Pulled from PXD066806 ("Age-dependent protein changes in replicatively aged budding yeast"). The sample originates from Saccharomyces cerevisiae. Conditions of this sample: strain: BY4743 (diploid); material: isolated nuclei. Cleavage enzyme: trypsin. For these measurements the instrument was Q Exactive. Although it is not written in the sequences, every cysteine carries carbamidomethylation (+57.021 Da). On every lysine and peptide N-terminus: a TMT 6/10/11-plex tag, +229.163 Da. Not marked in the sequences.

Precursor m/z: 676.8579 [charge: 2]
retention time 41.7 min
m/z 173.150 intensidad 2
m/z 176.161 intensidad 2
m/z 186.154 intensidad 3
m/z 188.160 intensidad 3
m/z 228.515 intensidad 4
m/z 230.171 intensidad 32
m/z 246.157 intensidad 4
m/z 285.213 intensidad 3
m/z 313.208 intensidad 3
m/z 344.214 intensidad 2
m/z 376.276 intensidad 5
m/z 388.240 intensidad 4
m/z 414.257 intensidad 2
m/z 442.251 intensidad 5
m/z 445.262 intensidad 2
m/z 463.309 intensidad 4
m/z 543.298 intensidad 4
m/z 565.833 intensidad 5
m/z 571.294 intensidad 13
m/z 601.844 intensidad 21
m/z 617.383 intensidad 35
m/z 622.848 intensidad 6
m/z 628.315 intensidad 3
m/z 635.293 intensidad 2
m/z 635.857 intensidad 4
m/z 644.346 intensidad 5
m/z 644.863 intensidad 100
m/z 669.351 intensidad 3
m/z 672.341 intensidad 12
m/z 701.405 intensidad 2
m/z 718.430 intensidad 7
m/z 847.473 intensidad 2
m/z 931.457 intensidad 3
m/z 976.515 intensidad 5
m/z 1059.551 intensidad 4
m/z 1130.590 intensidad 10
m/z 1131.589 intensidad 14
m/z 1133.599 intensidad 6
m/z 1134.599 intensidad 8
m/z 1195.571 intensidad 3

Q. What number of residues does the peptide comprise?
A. Residues: 8.

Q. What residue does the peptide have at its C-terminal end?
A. K, that is, lysine.

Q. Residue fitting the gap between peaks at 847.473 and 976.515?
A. The separation is 129.042, consistent with glutamate (E) at residue mass 129.043.

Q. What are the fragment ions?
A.
* 230.171 = whole tag
* 376.276 = y1
* 442.251 = b2-CH4SO
* 463.309 = y2
* 571.294 = b3-CH4SO
* 617.383 = y4
* 635.293 = b3
* 644.863 = parent-CH4SO++
* 672.341 = b4-CH4SO
* 701.405 = y5-NH3
* 718.430 = y5
* 847.473 = y6
* 976.515 = y7

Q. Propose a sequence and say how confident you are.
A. M[Oxidation]EETPGSK
Reliability: 0.99

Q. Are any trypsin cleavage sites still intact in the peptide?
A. Missed sites: 0.